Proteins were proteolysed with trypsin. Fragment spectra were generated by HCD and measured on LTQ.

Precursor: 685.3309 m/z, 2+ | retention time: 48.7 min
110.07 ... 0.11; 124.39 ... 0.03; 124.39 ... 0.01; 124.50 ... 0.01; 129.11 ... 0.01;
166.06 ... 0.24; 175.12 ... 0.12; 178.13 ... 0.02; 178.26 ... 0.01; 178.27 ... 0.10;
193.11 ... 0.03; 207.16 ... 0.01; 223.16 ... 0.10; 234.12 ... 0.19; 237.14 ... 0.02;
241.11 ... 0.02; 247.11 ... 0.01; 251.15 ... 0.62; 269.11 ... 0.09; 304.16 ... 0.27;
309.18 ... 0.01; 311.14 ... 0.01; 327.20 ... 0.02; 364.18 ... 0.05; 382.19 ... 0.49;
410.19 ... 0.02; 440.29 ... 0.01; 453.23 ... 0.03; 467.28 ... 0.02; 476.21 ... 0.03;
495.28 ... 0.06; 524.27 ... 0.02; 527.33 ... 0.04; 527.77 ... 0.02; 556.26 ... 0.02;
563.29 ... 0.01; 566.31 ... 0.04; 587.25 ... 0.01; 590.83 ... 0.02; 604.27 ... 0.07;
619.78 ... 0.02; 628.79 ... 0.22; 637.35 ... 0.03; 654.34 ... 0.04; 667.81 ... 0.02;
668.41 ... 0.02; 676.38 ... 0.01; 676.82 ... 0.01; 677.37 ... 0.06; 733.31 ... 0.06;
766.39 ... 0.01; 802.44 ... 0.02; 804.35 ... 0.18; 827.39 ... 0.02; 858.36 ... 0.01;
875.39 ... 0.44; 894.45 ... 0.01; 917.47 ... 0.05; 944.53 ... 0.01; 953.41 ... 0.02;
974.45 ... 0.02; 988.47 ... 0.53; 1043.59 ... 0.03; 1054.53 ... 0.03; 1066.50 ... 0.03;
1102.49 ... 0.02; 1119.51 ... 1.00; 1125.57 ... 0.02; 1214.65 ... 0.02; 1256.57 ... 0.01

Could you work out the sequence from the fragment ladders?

The precursor m/z of 685.3309 at charge 2+ translates to a neutral mass of 1368.647 Da.

From a start of water plus a proton (19.018), the y ions read from the C-terminal end:
y1 175.12: +156.10 = R
y2 304.16: +129.04 = E
y4 476.21: +172.05 = a gap (could be D + G, in either order)
y5 604.27: +128.06 = Q
y6 733.31: +129.04 = E
y7 804.35: +71.04 = A
y8 875.39: +71.04 = A
y9 988.47: +113.08 = L/I
y10 1119.51: +131.04 = M
y11 1256.57: +137.06 = H
MH+ - last y ion: 113.08 = L/I

b ions read from the N-terminal end; the starting point is a proton (1.007):
b2 251.15: +250.14 = a gap (could be H + L/I, in either order)
b3 382.19: +131.04 = M
b4 495.28: +113.09 = L/I
b5 566.31: +71.03 = A
b6 637.35: +71.04 = A
b7 766.39: +129.04 = E
b8 894.45: +128.06 = Q
b10 1066.50: +172.05 = a gap (could be D + G, in either order)
Difference between MH+ less water and the last b ion: 285.14 = a gap (could be E + R, or V + W, in either order)

From these steps alone: LHMLAAEQ[172.05]ER. Leu and Ile weigh the same, so both are written L.

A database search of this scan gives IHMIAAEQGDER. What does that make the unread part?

172.05: GD, 172.048 by calculation
Whole peptide: calculated 1368.646 Da, measured 1368.647.

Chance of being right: 0.99
Assignments:
175.12 y1
304.16 y2
476.21 y4
604.27 y5
733.31 y6
804.35 y7
875.39 y8
988.47 y9
1119.51 y10
1256.57 y11
628.79 y11++
251.15 b2
382.19 b3
495.28 b4
566.31 b5
637.35 b6
766.39 b7
894.45 b8
1066.50 b10
587.25 y5-NH3
858.36 y8-NH3
1102.49 y10-NH3
619.78 y11-H2O++
364.18 b3-H2O
223.16 a2
467.28 a4
676.82 p-NH3++
241.11 int(HM-CO)
269.11 int(HM)
453.23 int(HMIA)
110.07 imm H